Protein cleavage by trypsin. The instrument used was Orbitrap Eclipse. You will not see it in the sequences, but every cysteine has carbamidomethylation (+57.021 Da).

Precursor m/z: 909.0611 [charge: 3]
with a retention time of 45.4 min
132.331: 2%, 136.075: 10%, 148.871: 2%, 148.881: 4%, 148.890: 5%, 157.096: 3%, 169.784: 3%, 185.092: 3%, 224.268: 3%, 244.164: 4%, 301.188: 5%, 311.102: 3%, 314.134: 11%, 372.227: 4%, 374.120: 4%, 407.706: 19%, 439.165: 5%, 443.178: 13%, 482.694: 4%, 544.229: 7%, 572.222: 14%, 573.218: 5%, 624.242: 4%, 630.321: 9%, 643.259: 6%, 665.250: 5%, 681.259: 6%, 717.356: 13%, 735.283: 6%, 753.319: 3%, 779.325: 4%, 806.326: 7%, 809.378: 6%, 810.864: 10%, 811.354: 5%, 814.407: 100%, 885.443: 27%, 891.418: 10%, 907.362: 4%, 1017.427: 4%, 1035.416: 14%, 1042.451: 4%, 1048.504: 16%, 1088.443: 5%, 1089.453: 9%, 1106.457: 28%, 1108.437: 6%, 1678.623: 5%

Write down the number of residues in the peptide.
It contains 29 residues.

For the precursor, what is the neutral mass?
2724.161 Da, calculated as (m/z − 1.00728) × 3.

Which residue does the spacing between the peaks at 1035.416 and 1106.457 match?
The residue matching the gap of 71.041 is alanine (A), residue mass 71.037.

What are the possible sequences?
M(ox)YQGGAGPEGAAPTDEEYAPSGGSGAGPK (confidence 99%)

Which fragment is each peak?
244.16 → y2
301.19 → y3
372.23 → y4
630.32 → y8
717.36 → y9
814.41 → y10
407.71 → y10++
885.44 → y11
1048.50 → y12
311.10 → b2
439.17 → b3
624.24 → b6
681.26 → b7
907.36 → b9
1035.42 → b11
1106.46 → b12
753.32 → y16-NH3++
1042.45 → y23-H2O++
1017.43 → b11-H2O
1088.44 → b12-H2O
157.10 → internal PS-CO
185.09 → internal PS
314.13 → internal PTD
374.12 → internal DEE
443.18 → internal PTDE
572.22 → internal PTDEE
735.28 → internal PTDEEY
136.08 → imm. Y

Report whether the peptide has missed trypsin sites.
No.

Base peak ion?
That peak, m/z 814.407, is y10: the last 10 residues (PSGGSGAGPK), charge 1+.

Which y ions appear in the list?
y2, y3, y4, y8, y9, y10, y11 and y12.